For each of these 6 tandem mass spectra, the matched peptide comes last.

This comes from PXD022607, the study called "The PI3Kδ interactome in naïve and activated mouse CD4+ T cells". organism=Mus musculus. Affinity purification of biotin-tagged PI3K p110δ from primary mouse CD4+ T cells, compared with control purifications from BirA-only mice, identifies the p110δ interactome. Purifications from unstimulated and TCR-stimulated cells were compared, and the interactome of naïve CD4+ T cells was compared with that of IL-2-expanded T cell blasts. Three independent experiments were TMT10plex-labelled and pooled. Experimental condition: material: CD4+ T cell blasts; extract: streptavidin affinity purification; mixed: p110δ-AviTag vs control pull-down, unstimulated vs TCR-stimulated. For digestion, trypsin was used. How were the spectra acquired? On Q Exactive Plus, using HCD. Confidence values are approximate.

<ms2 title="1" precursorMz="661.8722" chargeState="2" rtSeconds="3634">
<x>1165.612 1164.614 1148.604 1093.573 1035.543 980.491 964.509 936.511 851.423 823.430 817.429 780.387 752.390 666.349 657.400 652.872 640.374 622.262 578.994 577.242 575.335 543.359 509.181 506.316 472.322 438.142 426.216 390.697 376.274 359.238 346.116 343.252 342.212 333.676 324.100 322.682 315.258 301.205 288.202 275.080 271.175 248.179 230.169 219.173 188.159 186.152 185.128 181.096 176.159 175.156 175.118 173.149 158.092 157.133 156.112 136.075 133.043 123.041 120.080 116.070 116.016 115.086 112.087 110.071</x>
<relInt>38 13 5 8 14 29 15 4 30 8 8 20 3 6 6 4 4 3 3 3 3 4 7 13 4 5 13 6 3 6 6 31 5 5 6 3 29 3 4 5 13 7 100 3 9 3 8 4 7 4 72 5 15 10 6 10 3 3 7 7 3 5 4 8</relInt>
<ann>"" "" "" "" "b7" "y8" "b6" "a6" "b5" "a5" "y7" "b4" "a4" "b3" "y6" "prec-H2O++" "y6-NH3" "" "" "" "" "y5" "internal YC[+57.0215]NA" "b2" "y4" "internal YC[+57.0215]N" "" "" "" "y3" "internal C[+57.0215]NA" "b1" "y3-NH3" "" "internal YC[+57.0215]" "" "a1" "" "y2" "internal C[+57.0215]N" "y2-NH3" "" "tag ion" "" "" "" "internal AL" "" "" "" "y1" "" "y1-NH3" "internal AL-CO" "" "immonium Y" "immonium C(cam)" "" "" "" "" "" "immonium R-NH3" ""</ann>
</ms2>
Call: [+229.1629]-IYC[+57.0215]NALALR (99%)
Explained intensity: 73%; Protein: DIS3-like exonuclease 2 (Dis3l2, Q8CI75); Residues the ladder does not order: none

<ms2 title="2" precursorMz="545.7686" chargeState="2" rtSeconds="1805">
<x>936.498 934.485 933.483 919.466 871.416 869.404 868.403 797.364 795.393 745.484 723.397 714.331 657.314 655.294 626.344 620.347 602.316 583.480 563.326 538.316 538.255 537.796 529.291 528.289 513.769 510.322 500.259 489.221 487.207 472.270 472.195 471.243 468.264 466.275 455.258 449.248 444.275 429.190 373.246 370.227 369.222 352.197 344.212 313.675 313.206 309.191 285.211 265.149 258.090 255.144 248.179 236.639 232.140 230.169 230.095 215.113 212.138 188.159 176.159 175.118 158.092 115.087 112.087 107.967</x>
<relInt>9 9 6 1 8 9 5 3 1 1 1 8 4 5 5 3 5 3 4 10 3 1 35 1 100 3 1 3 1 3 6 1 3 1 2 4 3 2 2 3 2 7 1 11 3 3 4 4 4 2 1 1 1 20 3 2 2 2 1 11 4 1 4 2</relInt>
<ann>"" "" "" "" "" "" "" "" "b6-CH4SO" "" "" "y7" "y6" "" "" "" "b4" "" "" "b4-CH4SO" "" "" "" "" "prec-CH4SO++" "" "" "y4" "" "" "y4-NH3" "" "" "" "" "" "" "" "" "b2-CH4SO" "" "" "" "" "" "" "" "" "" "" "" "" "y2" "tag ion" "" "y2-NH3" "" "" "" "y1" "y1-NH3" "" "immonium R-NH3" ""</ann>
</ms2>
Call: [+229.1629]-M[+15.9949]GPAPC[+57.0215]GR (90%)
Explained intensity: 48%; Protein: RAS protein activator like-3 (Rasal3, Q8C2K5); Residues the ladder does not order: P3-A4, P5-C6

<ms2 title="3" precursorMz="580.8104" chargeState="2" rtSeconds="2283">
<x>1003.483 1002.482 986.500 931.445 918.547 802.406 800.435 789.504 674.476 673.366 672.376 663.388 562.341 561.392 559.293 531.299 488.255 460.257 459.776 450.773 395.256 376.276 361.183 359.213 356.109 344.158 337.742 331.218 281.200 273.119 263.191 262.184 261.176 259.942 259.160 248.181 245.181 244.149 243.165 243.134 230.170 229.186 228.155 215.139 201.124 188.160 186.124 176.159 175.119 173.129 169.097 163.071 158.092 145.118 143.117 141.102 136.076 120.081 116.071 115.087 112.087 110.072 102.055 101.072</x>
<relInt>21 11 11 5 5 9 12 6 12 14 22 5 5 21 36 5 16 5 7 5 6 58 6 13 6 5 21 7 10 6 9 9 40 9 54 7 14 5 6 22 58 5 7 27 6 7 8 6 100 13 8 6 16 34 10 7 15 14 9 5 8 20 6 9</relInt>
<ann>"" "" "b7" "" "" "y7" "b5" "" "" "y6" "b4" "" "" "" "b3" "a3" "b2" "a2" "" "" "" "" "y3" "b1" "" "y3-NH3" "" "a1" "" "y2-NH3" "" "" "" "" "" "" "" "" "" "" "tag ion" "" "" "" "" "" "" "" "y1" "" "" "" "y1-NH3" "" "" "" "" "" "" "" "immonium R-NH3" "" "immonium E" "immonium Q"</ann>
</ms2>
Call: [+229.1629]-EEALQADR (90%)
Explained intensity: 38%; Protein: E3 ubiquitin-protein ligase UBR4 (Ubr4, A2AN08); Residues the ladder does not order: A6-D7

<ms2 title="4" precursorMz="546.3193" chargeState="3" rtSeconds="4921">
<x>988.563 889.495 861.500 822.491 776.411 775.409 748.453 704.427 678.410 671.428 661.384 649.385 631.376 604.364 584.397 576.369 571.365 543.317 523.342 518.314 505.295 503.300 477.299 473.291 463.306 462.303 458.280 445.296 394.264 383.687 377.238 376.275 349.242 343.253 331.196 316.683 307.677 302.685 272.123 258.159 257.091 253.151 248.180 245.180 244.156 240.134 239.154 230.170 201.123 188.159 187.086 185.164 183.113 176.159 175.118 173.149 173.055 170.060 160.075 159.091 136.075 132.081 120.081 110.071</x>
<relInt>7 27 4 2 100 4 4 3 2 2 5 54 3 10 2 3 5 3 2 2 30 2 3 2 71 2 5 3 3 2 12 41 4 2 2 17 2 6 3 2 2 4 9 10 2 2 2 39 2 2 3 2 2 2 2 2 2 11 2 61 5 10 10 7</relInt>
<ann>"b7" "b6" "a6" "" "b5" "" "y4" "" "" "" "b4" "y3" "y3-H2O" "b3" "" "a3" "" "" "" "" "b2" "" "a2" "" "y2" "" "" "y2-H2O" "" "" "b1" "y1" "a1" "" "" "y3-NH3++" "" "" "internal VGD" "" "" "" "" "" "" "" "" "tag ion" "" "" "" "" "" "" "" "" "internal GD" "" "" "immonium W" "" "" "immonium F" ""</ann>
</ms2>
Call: [+229.1629]-FQVGDLVWSK[+229.1629] (99%)
Explained intensity: 79%; Protein: Histone-lysine N-methyltransferase NSD3 (Nsd3, Q6P2L6); Residues the ladder does not order: none

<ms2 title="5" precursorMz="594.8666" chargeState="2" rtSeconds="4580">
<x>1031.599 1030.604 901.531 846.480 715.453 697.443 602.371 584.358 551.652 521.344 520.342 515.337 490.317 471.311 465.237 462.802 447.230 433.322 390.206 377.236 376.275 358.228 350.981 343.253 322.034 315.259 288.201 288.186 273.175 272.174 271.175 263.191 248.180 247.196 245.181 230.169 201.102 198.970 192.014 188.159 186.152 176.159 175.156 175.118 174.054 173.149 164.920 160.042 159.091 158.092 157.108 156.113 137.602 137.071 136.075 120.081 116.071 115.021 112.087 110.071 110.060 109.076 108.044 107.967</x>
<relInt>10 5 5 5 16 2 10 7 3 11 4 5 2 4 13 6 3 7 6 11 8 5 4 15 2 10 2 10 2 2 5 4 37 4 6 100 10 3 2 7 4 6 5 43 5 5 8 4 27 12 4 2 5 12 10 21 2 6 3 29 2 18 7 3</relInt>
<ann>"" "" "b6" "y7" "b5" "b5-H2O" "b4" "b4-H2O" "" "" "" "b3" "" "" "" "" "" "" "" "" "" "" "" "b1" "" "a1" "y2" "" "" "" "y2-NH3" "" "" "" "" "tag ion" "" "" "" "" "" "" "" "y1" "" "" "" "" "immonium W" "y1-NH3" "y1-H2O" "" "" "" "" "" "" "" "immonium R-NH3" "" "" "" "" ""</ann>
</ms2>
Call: [+229.1629]-LATSLWLR (98%)
Explained intensity: 44%; Protein: Reticulophagy regulator 2 (Retreg2, Q6NS82); Residues the ladder does not order: A2-T3

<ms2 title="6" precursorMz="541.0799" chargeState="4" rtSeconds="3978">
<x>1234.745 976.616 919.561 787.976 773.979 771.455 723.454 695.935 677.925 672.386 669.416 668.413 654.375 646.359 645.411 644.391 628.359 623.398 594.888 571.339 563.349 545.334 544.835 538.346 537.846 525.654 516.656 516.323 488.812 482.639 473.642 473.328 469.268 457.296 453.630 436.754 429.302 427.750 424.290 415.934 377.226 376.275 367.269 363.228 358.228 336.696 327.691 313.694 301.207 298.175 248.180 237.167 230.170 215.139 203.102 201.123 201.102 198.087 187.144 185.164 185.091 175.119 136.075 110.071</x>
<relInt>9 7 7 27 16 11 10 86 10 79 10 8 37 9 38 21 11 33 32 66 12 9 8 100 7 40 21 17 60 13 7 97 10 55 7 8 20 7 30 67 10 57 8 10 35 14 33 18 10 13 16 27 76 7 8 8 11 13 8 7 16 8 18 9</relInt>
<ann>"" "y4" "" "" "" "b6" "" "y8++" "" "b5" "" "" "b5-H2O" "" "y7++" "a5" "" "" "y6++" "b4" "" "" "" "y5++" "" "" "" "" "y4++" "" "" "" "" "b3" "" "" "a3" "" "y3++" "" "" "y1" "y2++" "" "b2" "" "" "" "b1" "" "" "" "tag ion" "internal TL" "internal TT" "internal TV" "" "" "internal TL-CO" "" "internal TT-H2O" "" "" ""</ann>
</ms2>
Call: [+229.1629]-AGVNTVTTLVENK[+229.1629]K[+229.1629] (99%)
Explained intensity: 56%; Residues the ladder does not order: none